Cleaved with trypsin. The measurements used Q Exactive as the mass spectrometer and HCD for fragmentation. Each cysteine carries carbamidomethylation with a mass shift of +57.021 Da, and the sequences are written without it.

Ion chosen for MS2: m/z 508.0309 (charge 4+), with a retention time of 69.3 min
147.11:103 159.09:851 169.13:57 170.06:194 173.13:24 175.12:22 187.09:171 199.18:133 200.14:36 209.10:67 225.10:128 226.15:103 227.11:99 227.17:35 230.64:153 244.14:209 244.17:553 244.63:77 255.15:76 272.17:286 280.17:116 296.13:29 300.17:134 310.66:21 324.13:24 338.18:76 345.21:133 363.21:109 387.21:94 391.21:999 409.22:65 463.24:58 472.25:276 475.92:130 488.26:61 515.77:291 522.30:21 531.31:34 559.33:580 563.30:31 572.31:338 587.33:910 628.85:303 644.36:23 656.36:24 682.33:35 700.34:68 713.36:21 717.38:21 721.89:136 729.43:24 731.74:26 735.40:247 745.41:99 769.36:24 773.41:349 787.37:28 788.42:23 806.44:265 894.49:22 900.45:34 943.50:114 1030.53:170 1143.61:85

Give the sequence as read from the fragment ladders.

Precursor m/z = 508.0309, charge = 4+, neutral mass = 2028.094 Da.

y ladder, starting at 19.018 for water plus a proton, read from the C-terminus:
y1 147.11: +128.09 = K
y2 244.17: +97.06 = P
y3 345.21: +101.04 = T
y5 531.31: +186.10 = a gap, perhaps S + V
y7 735.40: +204.09 = a gap, perhaps F + G
y8 806.44: +71.04 = A
y9 943.50: +137.06 = H
y10 1030.53: +87.03 = S
y11 1143.61: +113.08 = L/I
The whole peptide (MH+) lies 885.49 above the last y ion, matching unidentified residues

b ladder, starting at 1.007 for a proton, read from the N-terminus:
b2 244.14: +243.13 = a gap, perhaps D + K, or R + S
b3 391.21: +147.07 = F
b4 488.26: +97.05 = P
b5 587.33: +99.07 = V
b6 773.41: +186.08 = W

From b 773.41, y 1143.61 and the neutral mass: 113.09 = L/I

What the steps support is <gap 243.13>FPVWLLSHA<gap 204.09><gap 186.10>TPK; they leave the rest open. Leu and Ile weigh the same, so both are written L.

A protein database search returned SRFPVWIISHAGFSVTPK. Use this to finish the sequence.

243.13: SR, 243.133 by calculation
204.09: GF, 204.090 by calculation
186.10: SV, 186.100 by calculation
Total: 2028.095 Da calculated, 2028.094 Da from the precursor.

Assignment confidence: very high
Explained peaks:
y1	147.11
immonium W	159.09
internal II-CO	199.18
internal HA	209.10
internal SH	225.10
y2-H2O	226.15
b2-NH3	227.11
internal II	227.17
b2	244.14
y2	244.17
b4++	244.63
internal WI-CO	272.17
internal SHA	296.13
internal WI	300.17
internal ISH	338.18
y3	345.21
a3	363.21
b6++	387.21
b3	391.21
internal ISHA	409.22
y9-H2O++	463.24
y9++	472.25
b4	488.26
y10++	515.77
y5	531.31
a5	559.33
y11-H2O++	563.30
y11++	572.31
b5	587.33
y12++	628.85
y13++	721.89
y7	735.40
a6	745.41
b6	773.41
y8-H2O	788.42
y8	806.44
y9	943.50
y10	1030.53
y11	1143.61